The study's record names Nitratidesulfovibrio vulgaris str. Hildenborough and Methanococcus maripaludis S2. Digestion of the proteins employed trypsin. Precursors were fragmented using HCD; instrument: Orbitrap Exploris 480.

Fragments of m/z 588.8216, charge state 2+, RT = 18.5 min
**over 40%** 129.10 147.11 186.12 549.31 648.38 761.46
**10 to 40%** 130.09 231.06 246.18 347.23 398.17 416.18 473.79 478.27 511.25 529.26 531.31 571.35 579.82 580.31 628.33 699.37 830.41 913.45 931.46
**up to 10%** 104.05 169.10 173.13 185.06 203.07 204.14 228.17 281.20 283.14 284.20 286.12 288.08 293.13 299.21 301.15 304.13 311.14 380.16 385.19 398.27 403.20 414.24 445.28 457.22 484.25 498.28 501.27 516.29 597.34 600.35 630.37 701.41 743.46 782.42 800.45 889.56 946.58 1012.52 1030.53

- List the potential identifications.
  #1 DDGKLVAMTVK (99%)

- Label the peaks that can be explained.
  147.11 [y1]; 246.18 [y2]; 347.23 [y3]; 478.27 [y4]; 549.31 [y5]; 648.38 [y6]; 761.46 [y7]; 889.56 [y8]; 445.28 [y8++]; 946.58 [y9]; 473.79 [y9++]; 531.31 [y10++]; 231.06 [b2]; 288.08 [b3]; 416.18 [b4]; 529.26 [b5]; 628.33 [b6]; 699.37 [b7]; 830.41 [b8]; 931.46 [b9]; 1030.53 [b10]; 129.10 [y1-H2O]; 130.09 [y1-NH3]; 228.17 [y2-H2O]; 630.37 [y6-H2O]; 743.46 [y7-H2O]; 398.17 [b4-H2O]; 511.25 [b5-H2O]; 913.45 [b9-H2O]; 457.22 [b9-H2O++]; 1012.52 [b10-H2O]; 203.07 [a2]; 501.27 [a5]; 579.82 [parent-H2O++]; 580.31 [parent-NH3++]; 186.12 [internal GK]; 284.20 [internal LVA]; 286.12 [internal AMT-H2O]; 299.21 [internal GKL]; 301.15 [internal DGK]; 304.13 [internal AMT]; 403.20 [internal VAMT]; 414.24 [internal DGKL]; 104.05 [imm(M)]

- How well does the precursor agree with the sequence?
  Theoretical m/z = 588.8183, thus error = +5.6 ppm.